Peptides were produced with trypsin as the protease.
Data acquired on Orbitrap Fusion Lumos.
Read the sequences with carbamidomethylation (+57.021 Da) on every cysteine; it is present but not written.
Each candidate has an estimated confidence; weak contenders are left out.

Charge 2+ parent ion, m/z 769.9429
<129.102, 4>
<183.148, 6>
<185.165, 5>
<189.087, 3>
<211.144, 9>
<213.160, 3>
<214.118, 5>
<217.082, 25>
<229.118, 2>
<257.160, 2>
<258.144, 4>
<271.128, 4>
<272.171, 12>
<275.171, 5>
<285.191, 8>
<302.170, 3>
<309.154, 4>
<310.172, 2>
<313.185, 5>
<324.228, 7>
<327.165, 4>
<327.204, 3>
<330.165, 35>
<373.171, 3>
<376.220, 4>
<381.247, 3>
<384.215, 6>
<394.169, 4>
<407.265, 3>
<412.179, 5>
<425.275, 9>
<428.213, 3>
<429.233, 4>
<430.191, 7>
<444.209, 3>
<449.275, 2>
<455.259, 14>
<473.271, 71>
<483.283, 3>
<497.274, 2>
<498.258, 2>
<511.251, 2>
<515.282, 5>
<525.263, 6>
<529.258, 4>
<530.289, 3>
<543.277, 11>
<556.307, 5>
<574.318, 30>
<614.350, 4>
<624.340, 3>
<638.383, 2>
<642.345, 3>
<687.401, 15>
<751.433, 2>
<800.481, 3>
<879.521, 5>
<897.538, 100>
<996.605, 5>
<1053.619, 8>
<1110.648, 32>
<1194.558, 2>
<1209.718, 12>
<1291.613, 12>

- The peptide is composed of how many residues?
  It has 15 residues.

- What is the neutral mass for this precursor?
  In daltons, 1537.871, from (m/z − 1.00728) × 2.

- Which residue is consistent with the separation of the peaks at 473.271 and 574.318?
  Gap 101.047: threonine (T), residue mass 101.048.

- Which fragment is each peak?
  129.102 → y1-H2O
183.148 → int(PI-CO)
185.165 → int(IV-CO)
189.087 → a2
211.144 → int(PI)
213.160 → int(IV)
214.118 → int(VGG)
217.082 → b2
229.118 → int(DI)
257.160 → y2-H2O
258.144 → y2-NH3
275.171 → y2
302.170 → a3
309.154 → int(PTQ-H2O)
313.185 → int(VGGV)
324.228 → int(PII)
327.165 → int(PTQ)
327.204 → int(IVGG)
330.165 → b3
376.220 → y3
425.275 → int(PIIT)
428.213 → int(TPTQ)
429.233 → b4
449.275 → y8 2+
455.259 → y4-H2O
473.271 → y4
515.282 → a6
525.263 → b6-H2O
543.277 → b6
556.307 → y5-H2O
574.318 → y5
614.350 → a7
624.340 → b7-H2O
642.345 → b7
687.401 → y6
800.481 → y7
879.521 → y8-H2O
897.538 → y8
996.605 → y9
1053.619 → y10
1110.648 → y11
1209.718 → y12

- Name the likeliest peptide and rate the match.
  TDIVGGVPIITPTQK (99%)

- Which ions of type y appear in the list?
  y2, y3, y4, y5, y6, y7, y8, y9, y10, y11 and y12.